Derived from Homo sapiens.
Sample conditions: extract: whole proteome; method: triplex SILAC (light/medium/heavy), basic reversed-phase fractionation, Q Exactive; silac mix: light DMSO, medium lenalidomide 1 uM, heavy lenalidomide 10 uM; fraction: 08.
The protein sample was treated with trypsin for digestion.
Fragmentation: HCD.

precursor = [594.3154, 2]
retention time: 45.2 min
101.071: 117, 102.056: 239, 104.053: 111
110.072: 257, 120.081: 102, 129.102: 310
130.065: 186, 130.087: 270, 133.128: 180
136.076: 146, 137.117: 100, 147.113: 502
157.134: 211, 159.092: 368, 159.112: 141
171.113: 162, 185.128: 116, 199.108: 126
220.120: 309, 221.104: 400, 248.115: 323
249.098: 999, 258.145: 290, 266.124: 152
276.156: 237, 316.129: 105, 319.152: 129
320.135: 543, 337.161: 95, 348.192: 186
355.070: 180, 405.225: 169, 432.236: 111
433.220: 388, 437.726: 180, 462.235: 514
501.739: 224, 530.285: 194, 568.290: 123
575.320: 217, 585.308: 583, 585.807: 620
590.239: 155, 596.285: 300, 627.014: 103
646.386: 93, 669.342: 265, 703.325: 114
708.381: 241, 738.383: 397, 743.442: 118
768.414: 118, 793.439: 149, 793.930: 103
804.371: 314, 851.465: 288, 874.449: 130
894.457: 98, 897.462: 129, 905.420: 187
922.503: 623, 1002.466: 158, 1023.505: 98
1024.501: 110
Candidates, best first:
#1 QHALYIWEK (prob. 0.99)
Molecular formula: C57H82N14O14 | Calculated mass: 1186.6135 Da | Mass error: +2.3 ppm | Species: Homo sapiens | Observed mass: 1186.616 Da | Stretches of unproven order: none
Ions assigned:
101.071 → a1
102.056 → immonium E
110.072 → immonium H
129.102 → y1-H2O
130.087 → y1-NH3
136.076 → immonium Y
147.113 → y1
157.134 → int(AL-CO)
159.092 → immonium W
185.128 → int(AL)
248.115 → b2-H2O
249.098 → b2-NH3
258.145 → y2-H2O
266.124 → b2
276.156 → y2
316.129 → int(WE)
319.152 → b3-H2O
320.135 → b3-NH3
337.161 → b3
348.192 → int(ALY)
432.236 → b4-H2O
433.220 → b4-NH3
462.235 → y3
530.285 → y8++
575.320 → y4
585.308 → prec-H2O++
585.807 → prec-NH3++
596.285 → b5-NH3
708.381 → b6-H2O
738.383 → y5
851.465 → y6
894.457 → b7-H2O
922.503 → y7
1023.505 → b8-H2O
1024.501 → b8-H2O isotope